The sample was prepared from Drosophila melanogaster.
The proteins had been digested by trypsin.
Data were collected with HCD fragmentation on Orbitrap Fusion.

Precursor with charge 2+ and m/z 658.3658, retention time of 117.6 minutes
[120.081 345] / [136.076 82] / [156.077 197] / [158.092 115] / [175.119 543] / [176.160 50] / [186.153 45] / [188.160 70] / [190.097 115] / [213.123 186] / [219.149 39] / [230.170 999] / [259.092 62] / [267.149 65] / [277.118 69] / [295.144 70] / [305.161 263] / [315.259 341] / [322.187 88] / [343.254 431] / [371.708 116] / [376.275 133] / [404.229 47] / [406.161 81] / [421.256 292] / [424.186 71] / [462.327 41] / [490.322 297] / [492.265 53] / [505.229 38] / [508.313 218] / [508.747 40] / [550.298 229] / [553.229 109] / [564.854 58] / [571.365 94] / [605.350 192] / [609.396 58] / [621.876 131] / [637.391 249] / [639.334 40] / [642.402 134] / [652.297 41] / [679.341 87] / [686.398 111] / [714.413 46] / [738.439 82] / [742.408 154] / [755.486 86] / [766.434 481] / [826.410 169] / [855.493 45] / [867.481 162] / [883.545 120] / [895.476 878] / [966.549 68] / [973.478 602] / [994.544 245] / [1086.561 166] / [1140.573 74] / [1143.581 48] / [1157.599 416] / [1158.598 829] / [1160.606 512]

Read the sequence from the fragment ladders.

The precursor, m/z 658.3658 with charge state 2+, has neutral mass 1314.717 Da.

In the y series, reading runs from the C-terminus and begins at water plus a proton (19.018):
y1 175.119: +156.101 = R
y2 322.187: +147.068 = F
y3 421.256: +99.069 = V
y4 550.298: +129.042 = E
y5 679.341: +129.043 = E
y6 826.410: +147.069 = F
y7 973.478: +147.068 = F
Taking the last y ion from MH+ leaves 342.25 = L/I with the terminal +229.16

Reading from the N-terminal end, the b series starts at a proton (1.007):
b1 343.254: +342.247 = L/I with the terminal +229.16
b2 490.322: +147.068 = F
b3 637.391: +147.069 = F
b4 766.434: +129.043 = E
b5 895.476: +129.042 = E
b6 994.544: +99.068 = V
Remaining mass between the last b ion and MH+ - H2O: 303.17 = a gap, perhaps F + R

The peptide assignment is [TMT6plex]-IFFEEVFR, for which the calculated mass is 1314.718 Da. The steps do not tell L from I, so the letters chosen there are not shown by the ladders.

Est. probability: 99%
Ion assignments: imm(F) at 120.081, y1-NH3 at 158.092, y1 at 175.119, intact tag at 230.170, int(EE) at 259.092, int(FF-CO) at 267.149, int(FE) at 277.118, int(FF) at 295.144, y2-NH3 at 305.161, a1 at 315.259, y2 at 322.187, b1 at 343.254, y3-NH3 at 404.229, int(FEE) at 406.161, y3 at 421.256, int(FFE) at 424.186, a2 at 462.327, b2 at 490.322, int(FEEV) at 505.229, y4 at 550.298, int(FFEE) at 553.229, a3 at 609.396, b3 at 637.391, y5 at 679.341, a4 at 738.439, b4 at 766.434, y6 at 826.410, a5 at 867.481, b5 at 895.476, a6 at 966.549, y7 at 973.478, b6 at 994.544